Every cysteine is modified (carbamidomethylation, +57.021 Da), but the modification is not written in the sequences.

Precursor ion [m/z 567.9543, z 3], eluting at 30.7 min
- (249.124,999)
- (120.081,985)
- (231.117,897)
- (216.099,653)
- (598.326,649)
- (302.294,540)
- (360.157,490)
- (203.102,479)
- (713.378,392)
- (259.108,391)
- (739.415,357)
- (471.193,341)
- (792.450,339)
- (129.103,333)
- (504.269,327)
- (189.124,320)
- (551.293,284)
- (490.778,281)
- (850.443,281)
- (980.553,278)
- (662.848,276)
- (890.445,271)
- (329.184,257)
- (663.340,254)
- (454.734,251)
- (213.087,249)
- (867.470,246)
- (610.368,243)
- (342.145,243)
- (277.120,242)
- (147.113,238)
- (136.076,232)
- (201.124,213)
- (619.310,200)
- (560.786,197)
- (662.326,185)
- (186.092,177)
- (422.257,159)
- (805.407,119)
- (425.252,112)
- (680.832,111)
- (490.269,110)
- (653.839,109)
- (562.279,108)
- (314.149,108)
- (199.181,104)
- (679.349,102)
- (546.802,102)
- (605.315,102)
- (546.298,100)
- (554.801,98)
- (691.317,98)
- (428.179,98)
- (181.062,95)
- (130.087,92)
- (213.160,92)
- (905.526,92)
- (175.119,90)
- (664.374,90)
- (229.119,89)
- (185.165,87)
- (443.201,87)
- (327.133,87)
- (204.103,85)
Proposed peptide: EFTESQLQEGKHVIG
Estimated confidence: near certain
PTMs: none; Molecular formula: C74H116N20O26; Calculated monoisotopic mass: 1700.8370 Da; Mass error: +2.4 ppm; Intensity explained: 50%; Measured neutral mass: 1700.841 Da
Annotated peaks:
- (249.124,999) = a2
- (120.081,985) = F immonium
- (231.117,897) = n/a
- (216.099,653) = int(SQ)
- (598.326,649) = y11 2+
- (302.294,540) = n/a
- (360.157,490) = b3-H2O
- (203.102,479) = n/a
- (713.378,392) = y13 2+
- (259.108,391) = b2-H2O
- (739.415,357) = y7
- (471.193,341) = n/a
- (792.450,339) = n/a
- (129.103,333) = n/a
- (504.269,327) = n/a
- (189.124,320) = y2
- (551.293,284) = n/a
- (490.778,281) = y9 2+
- (850.443,281) = y8-NH3
- (980.553,278) = y9
- (662.848,276) = y12 2+
- (890.445,271) = n/a
- (329.184,257) = int(SQL)
- (663.340,254) = n/a
- (454.734,251) = n/a
- (213.087,249) = n/a
- (867.470,246) = y8
- (610.368,243) = y6
- (342.145,243) = n/a
- (277.120,242) = b2
- (147.113,238) = n/a
- (136.076,232) = n/a
- (201.124,213) = n/a
- (619.310,200) = n/a
- (560.786,197) = n/a
- (662.326,185) = n/a
- (186.092,177) = n/a
- (422.257,159) = n/a
- (805.407,119) = b14-NH3 2+
- (425.252,112) = y4
- (680.832,111) = n/a
- (490.269,110) = n/a
- (653.839,109) = y12-H2O 2+
- (562.279,108) = precursor-NH3 3+
- (314.149,108) = n/a
- (199.181,104) = n/a
- (679.349,102) = n/a
- (546.802,102) = y10-NH3 2+ isotope
- (605.315,102) = n/a
- (546.298,100) = y10-NH3 2+
- (554.801,98) = n/a
- (691.317,98) = n/a
- (428.179,98) = n/a
- (181.062,95) = n/a
- (130.087,92) = n/a
- (213.160,92) = int(VI)
- (905.526,92) = n/a
- (175.119,90) = n/a
- (664.374,90) = n/a
- (229.119,89) = n/a
- (185.165,87) = int(VI-CO)
- (443.201,87) = n/a
- (327.133,87) = n/a
- (204.103,85) = n/a

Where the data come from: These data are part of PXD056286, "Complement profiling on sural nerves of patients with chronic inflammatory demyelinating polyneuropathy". The biological source of the sample is Homo sapiens. Experimental condition: material: sural nerve. The proteins underwent trypsin digestion. Instrument = Q Exactive HF; fragmentation = HCD.